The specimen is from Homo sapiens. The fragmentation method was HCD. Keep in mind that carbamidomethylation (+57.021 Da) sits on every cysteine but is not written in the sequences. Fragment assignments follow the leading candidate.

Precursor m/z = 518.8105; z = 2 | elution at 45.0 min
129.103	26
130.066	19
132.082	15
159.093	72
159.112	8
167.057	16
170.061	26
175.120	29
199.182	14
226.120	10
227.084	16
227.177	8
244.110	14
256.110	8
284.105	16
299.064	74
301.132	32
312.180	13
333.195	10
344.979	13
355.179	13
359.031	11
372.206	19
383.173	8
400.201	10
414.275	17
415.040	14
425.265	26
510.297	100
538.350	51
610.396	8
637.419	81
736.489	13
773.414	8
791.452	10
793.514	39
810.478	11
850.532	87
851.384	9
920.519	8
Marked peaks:
| m/z | ion |
|---|---|
| 175.120 | y1 |
| 312.180 | y2 |
| 425.265 | y3 |
| 538.350 | y4 |
| 637.419 | y5 |
| 736.489 | y6 |
| 793.514 | y7 |
| 850.532 | y8 |
| 244.110 | b2 |
| 301.132 | b3 |
| 400.201 | b4 |
| 372.206 | a4 |
| 510.297 | parent-17^2 |
| 199.182 | int IL-28 |
| 227.177 | int IL |
| 159.093 | imm W |
Top candidate: WGGVVILHR (very strong, 99%)
Modified residues: none | Molecular formula: C49H77N15O10 | Precursor error: +8.3 ppm | Matched intensity: 62% | Bonds covered: 8 of 8 | Protein match: Alanyl-tRNA editing protein Aarsd1 (AARSD1, Q9BTE6) | Position in protein: 310-318